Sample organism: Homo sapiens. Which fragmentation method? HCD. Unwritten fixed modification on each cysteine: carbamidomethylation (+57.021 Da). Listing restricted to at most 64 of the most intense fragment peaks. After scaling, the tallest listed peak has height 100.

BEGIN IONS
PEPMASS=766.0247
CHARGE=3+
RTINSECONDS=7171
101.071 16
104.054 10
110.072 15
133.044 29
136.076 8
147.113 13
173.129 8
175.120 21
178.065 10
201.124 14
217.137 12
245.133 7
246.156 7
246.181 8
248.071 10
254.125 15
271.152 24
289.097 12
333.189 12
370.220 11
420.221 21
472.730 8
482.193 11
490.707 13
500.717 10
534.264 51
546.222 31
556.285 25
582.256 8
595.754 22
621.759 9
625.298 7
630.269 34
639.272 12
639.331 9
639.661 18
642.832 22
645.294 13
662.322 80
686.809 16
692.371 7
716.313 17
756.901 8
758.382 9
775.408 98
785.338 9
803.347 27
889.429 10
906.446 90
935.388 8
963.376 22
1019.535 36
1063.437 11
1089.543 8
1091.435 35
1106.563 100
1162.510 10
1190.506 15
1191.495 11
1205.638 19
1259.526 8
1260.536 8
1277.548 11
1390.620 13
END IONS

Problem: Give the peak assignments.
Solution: {"y1": 175.120, "y2": 246.156, "y3": 333.189, "y4": 420.221, "y5": 534.264, "y6": 662.322, "y7": 775.408, "y8": 906.446, "y9": 1019.535, "y10": 1106.563, "y11": 1205.638, "b2": 271.152, "b3": 370.220, "b5": 556.285, "b6": 716.313, "b7": 803.347, "b8": 963.376, "b8²⁺": 482.193, "b9": 1091.435, "b9²⁺": 546.222, "b10": 1190.506, "b10²⁺": 595.754, "b11": 1277.548, "b11²⁺": 639.272, "b12": 1390.620, "y6-NH3": 645.294, "y7-NH3": 758.382, "y8-NH3": 889.429, "y10-NH3": 1089.543, "b2-NH3": 254.125, "b7-H2O": 785.338, "b11-H2O": 1259.526, "b11-H2O²⁺": 630.269, "b12-H2O²⁺": 686.809, "a8": 935.388, "a9": 1063.437, "a10": 1162.510, "internal SL-CO": 173.129, "internal SL": 201.124, "internal LM-CO": 217.137, "internal LM": 245.133, "internal CS": 248.071, "internal CQ": 289.097, "Q immonium": 101.071, "M immonium": 104.054, "C(cam) immonium": 133.044, "b11-H2O 13C": 1260.536}

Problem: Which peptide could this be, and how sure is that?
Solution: NRVGECSCQVSLMLQNSSAR
Probability correct: 99%

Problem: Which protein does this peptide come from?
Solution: Myosin light chain kinase, smooth muscle (MYLK, Q15746), residues 798 to 817.

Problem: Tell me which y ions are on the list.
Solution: y1, y2, y3, y4, y5, y6, y7, y8, y9, y10 and y11.